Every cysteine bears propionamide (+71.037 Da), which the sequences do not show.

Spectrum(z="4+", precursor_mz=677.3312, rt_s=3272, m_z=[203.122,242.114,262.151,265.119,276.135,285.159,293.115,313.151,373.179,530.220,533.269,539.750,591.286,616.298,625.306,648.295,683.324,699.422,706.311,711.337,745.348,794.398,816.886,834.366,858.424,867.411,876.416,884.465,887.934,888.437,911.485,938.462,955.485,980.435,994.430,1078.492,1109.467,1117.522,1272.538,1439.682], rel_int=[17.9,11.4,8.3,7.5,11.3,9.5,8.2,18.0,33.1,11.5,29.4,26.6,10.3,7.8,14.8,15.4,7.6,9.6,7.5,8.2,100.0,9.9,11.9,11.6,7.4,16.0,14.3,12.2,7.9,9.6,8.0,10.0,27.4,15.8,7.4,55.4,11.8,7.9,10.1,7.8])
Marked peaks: 262.151: y(2) +SR, 533.269: y(5) +SSP, 648.295: y(6) +D, 745.348: y(7) +P, 373.179: y(7)^2, 858.424: y(8) +L, 955.485: y(9) +P, 242.114: b(3) +SPG, 313.151: b(4) +A, 591.286: b(13)^2, 683.324: b(15)^2 +PS, 876.416: b(19)^2, 938.462: y(9)-NH3, 816.886: b(18)-H2O^2, 867.411: b(19)-H2O^2, 285.159: a(4)
Leading candidate: SPGAPSAGEAEARPSPSTTPLPDSSPSR
Confidence: 0.90
Theoretical neutral mass: 2705.2893 Da
Precursor error: +2.4 ppm
Share of listed intensity explained: 52%
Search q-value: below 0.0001
Protein: NHS-like protein 1 (NHSL1, Q5SYE7)
Neutral mass: 2705.296 Da
Stretches of unproven order: S1-G3, P5-R13, P14-S15, P16-T19, S24-P26, S27-R28

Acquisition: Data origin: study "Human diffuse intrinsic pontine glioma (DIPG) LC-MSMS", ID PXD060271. Material from Homo sapiens was analysed. Cleaved with trypsin. Precursors were fragmented using HCD; instrument: Q Exactive HF.